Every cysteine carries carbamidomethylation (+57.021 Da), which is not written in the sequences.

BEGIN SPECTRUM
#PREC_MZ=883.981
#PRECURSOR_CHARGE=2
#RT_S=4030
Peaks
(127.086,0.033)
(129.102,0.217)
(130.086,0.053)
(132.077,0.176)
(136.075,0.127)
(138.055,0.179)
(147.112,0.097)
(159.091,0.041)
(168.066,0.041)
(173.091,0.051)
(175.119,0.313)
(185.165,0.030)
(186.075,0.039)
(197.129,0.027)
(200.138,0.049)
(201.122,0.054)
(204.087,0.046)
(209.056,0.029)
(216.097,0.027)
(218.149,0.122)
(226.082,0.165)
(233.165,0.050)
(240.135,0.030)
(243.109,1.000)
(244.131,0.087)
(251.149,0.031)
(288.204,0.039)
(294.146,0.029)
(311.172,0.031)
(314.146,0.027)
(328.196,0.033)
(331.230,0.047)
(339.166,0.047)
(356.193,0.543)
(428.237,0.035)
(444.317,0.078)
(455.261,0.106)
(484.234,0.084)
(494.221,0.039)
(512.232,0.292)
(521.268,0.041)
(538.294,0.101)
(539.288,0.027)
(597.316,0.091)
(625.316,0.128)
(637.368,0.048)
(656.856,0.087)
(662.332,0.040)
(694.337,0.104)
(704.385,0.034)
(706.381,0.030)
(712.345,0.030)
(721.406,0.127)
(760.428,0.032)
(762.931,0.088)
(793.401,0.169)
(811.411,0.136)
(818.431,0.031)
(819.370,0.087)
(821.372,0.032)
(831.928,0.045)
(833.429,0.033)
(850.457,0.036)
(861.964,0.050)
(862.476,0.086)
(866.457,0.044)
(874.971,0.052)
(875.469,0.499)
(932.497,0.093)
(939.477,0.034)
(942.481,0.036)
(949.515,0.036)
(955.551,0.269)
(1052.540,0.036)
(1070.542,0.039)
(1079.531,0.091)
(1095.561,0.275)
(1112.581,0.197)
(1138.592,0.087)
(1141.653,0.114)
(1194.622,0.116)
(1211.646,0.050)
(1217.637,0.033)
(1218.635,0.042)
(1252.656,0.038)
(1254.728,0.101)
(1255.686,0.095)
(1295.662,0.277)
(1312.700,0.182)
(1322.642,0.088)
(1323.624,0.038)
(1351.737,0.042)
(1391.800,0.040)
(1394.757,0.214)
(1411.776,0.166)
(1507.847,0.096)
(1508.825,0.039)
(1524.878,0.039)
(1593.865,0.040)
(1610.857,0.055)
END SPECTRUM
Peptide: NQIVTVYVEYLNRR, almost certain
Modifications: none
Chemical formula: C79H127N23O23
Calculated monoisotopic mass: 1765.9475 Da
Intensity explained: 55%
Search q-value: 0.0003
Protein: Complement component C3 (DPMN_128616, A0A9D4H4B5)
Observed mass: 1765.947 Da
Fragment assignments: 136.075: imm(Y); 175.119: y1+; 201.122: internal VT; 226.082: b2-NH3+; 243.109: b2+; 328.196: a3+; 339.166: b3-NH3+; 356.193: b3+; 428.237: y3-NH3+; 455.261: b4+; 538.294: b5-H2O+; 539.288: b5-NH3+; 597.316: y9-H2O++; 637.368: b6-H2O+; 656.856: y10++; 704.385: y5-NH3+; 706.381: y11++; 721.406: y5+; 762.931: y12++; 818.431: b7+; 833.429: y6-NH3+; 850.457: y6+; 874.971: parent-H2O++; 875.469: parent-NH3++; 932.497: y7-NH3+; 949.515: y7+; 1095.561: y8-NH3+; 1112.581: y8+; 1194.622: y9-NH3+; 1211.646: y9+; 1295.662: y10-NH3+; 1312.700: y10+; 1394.757: y11-NH3+; 1411.776: y11+; 1507.847: y12-NH3+; 1524.878: y12+
Probably co-isolated: TAAMHLSVPLGEDIIAK, charge 2, m/z 883.48; its peaks: 147.112: y1+; 173.091: b2+; 218.149: y2+; 244.131: b3+; 444.317: y4+; 512.232: b5+; 625.316: b6+; 712.345: b7+; 811.411: b8+; 955.551: y9+; 1141.653: y11+; 1254.728: y12+; 1322.642: b13+; 1593.865: y15+

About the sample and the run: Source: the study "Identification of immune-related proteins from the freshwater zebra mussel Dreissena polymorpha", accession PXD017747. The sample analysed here came from Dreissena polymorpha. Proteolytic enzyme: trypsin. Acquisition was done on Q Exactive HF.